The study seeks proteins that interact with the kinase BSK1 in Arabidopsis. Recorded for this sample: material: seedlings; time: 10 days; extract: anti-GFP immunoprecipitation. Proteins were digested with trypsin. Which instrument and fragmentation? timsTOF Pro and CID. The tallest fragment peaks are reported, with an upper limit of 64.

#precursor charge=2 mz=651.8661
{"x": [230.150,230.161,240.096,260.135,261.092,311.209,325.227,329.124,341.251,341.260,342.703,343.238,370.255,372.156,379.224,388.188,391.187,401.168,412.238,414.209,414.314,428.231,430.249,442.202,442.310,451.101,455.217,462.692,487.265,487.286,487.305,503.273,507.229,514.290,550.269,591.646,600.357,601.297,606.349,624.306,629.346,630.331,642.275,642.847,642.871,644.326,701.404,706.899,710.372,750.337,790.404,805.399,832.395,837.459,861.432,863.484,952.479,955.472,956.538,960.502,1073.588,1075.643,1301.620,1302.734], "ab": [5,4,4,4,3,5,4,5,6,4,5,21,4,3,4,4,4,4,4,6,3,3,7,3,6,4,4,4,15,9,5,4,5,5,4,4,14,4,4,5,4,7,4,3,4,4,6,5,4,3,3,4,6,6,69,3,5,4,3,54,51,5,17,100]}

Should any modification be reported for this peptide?
Yes, specifically carbamidomethylation on C5.

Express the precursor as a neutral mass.
1301.718 Da, where the mass equals 2 times (m/z − 1.00728).

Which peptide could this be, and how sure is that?
TKIVC(+57.02)TLGPASR (confident, 99%)

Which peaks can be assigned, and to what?
1302.73 precursor+, 861.43 y8+, 960.50 y9+, 1073.59 y10+, 343.24 b3+, 487.27 y5+, 600.36 y6+, 430.25 y4+, 701.40 y7+, 442.31 b4+, 230.15 b2+, 642.87 precursor-H2O++, 325.23 b3-H2O+, 412.24 y4-H2O+, 341.26 KIV internal, 414.31 a4+

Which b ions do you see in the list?
b2, b3 and b4.